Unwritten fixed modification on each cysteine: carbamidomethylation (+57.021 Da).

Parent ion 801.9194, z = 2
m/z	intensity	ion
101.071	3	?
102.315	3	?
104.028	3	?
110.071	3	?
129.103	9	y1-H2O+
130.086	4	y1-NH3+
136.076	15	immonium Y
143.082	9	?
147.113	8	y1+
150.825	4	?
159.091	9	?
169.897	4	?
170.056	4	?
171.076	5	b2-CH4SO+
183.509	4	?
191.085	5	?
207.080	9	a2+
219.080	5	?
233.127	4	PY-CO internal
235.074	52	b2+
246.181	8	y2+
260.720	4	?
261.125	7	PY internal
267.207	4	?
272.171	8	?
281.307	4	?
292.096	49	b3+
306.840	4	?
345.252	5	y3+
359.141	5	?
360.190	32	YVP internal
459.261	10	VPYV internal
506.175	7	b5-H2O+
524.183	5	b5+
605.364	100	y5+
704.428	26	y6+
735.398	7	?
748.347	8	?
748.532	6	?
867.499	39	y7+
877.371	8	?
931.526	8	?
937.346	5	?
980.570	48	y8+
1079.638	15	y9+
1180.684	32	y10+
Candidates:
- M[Oxidation]SGMTVLYVPYVVK - probable
- MSGM[Oxidation]TVLYVPYVVK - outside chance
Molecular formula: C74H119N15O20S2 | Share of listed intensity explained: 79% | Cleavages seen: 11 of 13 | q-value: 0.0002 | Neutral mass: 1601.824 Da

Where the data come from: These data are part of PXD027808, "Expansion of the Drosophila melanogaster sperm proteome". Organism(s): Drosophila melanogaster. The sample: strain: w1118; material: sperm from seminal vesicles; time: 7 days old; medium: cornmeal medium. Enzyme: trypsin. Which instrument? Q Exactive.